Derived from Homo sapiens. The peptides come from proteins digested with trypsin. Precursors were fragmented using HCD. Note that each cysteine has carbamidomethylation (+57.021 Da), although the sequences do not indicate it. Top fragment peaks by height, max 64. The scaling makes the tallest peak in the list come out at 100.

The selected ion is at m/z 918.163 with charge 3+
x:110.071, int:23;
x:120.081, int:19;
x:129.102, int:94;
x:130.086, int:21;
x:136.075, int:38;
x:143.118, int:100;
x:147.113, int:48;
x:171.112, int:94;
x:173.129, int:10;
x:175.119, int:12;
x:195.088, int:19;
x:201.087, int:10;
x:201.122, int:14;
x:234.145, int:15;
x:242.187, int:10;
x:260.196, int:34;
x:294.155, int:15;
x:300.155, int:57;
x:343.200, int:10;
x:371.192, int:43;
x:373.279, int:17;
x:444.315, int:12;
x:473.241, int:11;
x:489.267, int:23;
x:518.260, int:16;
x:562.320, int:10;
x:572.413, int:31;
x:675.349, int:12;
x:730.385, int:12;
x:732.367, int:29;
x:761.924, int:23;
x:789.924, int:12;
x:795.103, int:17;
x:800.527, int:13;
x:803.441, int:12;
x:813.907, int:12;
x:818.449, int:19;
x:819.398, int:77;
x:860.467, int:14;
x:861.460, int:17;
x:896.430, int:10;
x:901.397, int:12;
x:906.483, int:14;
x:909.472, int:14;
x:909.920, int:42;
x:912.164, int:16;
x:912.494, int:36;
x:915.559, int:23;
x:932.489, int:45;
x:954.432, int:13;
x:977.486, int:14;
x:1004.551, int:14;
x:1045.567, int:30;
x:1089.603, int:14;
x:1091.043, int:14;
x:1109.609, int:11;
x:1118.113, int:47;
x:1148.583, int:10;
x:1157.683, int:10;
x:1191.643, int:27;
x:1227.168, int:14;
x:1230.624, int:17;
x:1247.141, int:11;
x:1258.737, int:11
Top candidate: GLEAFGGLKLEDTYTNKDLDKALLK
Estimated probability: 0.99
Elemental formula: C124H202N30O40; Monoisotopic mass: 2751.4695 Da; Backbone bonds with an ion: 16 of 24; Source protein: Hydroxymethylglutaryl-CoA synthase, mitochondrial (HMGCS2, P54868); Location: 334-358; Measured neutral mass: 2751.467 Da; Order not shown by the fragments: G1-L2, G7-L8, K9-D12, T13-Y14, N16-K17, L19-D20
Fragment assignments:
x:110.071, int:23, annotation:?;
x:120.081, int:19, annotation:immonium F;
x:129.102, int:94, annotation:y1-H2O;
x:130.086, int:21, annotation:y1-NH3;
x:136.075, int:38, annotation:immonium Y;
x:143.118, int:100, annotation:a2;
x:147.113, int:48, annotation:y1;
x:171.112, int:94, annotation:b2;
x:173.129, int:10, annotation:?;
x:175.119, int:12, annotation:?;
x:195.088, int:19, annotation:?;
x:201.087, int:10, annotation:internal EA;
x:201.122, int:14, annotation:?;
x:234.145, int:15, annotation:?;
x:242.187, int:10, annotation:y2-H2O;
x:260.196, int:34, annotation:y2;
x:294.155, int:15, annotation:?;
x:300.155, int:57, annotation:b3;
x:343.200, int:10, annotation:?;
x:371.192, int:43, annotation:b4;
x:373.279, int:17, annotation:y3;
x:444.315, int:12, annotation:y4;
x:473.241, int:11, annotation:?;
x:489.267, int:23, annotation:?;
x:518.260, int:16, annotation:b5;
x:562.320, int:10, annotation:?;
x:572.413, int:31, annotation:y5;
x:675.349, int:12, annotation:?;
x:730.385, int:12, annotation:?;
x:732.367, int:29, annotation:?;
x:761.924, int:23, annotation:y13 2+;
x:789.924, int:12, annotation:?;
x:795.103, int:17, annotation:?;
x:800.527, int:13, annotation:y7;
x:803.441, int:12, annotation:?;
x:813.907, int:12, annotation:?;
x:818.449, int:19, annotation:y22 3+;
x:819.398, int:77, annotation:?;
x:860.467, int:14, annotation:?;
x:861.460, int:17, annotation:y23 3+;
x:896.430, int:10, annotation:?;
x:901.397, int:12, annotation:?;
x:906.483, int:14, annotation:?;
x:909.472, int:14, annotation:?;
x:909.920, int:42, annotation:?;
x:912.164, int:16, annotation:parent-H2O 3+;
x:912.494, int:36, annotation:parent-NH3 3+;
x:915.559, int:23, annotation:y8;
x:932.489, int:45, annotation:?;
x:954.432, int:13, annotation:?;
x:977.486, int:14, annotation:?;
x:1004.551, int:14, annotation:y17 2+;
x:1045.567, int:30, annotation:?;
x:1089.603, int:14, annotation:y19 2+;
x:1091.043, int:14, annotation:b20 2+;
x:1109.609, int:11, annotation:y20-NH3 2+;
x:1118.113, int:47, annotation:y20 2+;
x:1148.583, int:10, annotation:?;
x:1157.683, int:10, annotation:y10;
x:1191.643, int:27, annotation:y21 2+;
x:1227.168, int:14, annotation:y22 2+;
x:1230.624, int:17, annotation:b12;
x:1247.141, int:11, annotation:b23 2+;
x:1258.737, int:11, annotation:y11